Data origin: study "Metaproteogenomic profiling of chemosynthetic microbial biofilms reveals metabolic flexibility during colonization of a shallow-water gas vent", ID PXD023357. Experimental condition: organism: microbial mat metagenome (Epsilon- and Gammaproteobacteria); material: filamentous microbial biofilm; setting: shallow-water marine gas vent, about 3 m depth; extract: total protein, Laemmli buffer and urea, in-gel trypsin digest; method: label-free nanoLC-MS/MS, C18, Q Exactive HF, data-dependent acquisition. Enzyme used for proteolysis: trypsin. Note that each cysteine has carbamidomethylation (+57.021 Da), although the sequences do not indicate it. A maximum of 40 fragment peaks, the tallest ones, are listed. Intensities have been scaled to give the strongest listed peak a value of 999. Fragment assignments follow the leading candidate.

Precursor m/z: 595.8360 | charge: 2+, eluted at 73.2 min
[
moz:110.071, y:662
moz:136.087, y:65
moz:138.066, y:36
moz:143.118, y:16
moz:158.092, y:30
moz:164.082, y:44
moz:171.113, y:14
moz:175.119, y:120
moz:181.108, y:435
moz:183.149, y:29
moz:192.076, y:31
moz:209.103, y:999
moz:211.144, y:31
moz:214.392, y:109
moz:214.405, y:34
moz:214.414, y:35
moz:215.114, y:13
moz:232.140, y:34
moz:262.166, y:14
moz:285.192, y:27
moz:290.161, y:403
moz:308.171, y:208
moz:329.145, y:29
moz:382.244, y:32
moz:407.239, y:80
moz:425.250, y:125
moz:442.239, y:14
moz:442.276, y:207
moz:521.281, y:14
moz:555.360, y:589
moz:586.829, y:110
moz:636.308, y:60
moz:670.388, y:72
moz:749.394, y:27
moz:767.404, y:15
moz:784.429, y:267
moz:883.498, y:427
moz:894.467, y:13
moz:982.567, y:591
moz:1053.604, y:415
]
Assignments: 175.119 y1, 232.140 y2, 442.276 y4, 555.360 y5, 670.388 y6, 784.429 y7, 883.498 y8, 982.567 y9, 1053.604 y10, 209.103 b2, 308.171 b3, 407.239 b4, 521.281 b5, 636.308 b6, 749.394 b7, 158.092 y1-NH3, 215.114 y2-NH3, 425.250 y4-NH3, 767.404 y7-NH3, 290.161 b3-H2O, 181.108 a2, 586.829 precursor-H2O++, 143.118 internal AV-CO, 171.113 internal AV, 183.149 internal LP-CO, 211.144 internal LP, 329.145 internal VND, 110.071 immonium H
Rank 1: HAVVNDLPLGR (very high, 99%)
Modified residues: none
Formula: C52H87N17O15
Precursor error: +0.6 ppm
Matched intensity: 93%
Backbone bonds with an ion: 9 of 10